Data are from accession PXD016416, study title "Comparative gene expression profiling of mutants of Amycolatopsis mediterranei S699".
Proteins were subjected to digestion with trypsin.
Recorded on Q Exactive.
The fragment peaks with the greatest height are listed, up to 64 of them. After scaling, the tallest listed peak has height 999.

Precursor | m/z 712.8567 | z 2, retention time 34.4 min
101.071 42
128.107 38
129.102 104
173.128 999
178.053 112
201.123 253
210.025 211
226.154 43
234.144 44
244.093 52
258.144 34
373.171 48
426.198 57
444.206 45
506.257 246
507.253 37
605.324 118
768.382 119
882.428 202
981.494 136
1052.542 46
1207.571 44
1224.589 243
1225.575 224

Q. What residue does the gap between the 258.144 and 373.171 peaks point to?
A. A residue mass of 115.027, that of aspartate (D), matches the observed gap of 115.027.

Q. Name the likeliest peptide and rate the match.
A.
  TVGDAVNYVSANSK | 99%

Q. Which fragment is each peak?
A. {"y1-H2O": 129.102, "a2": 173.128, "b2": 201.123, "y2": 234.144, "int(GDA)": 244.093, "b3": 258.144, "b4": 373.171, "b5-H2O": 426.198, "b5": 444.206, "y5": 506.257, "y6": 605.324, "y7": 768.382, "y8": 882.428, "y9": 981.494, "y10": 1052.542, "y12-NH3": 1207.571, "y12": 1224.589}

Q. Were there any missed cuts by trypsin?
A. No, none.

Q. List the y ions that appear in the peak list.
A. y2, y5, y6, y7, y8, y9, y10 and y12.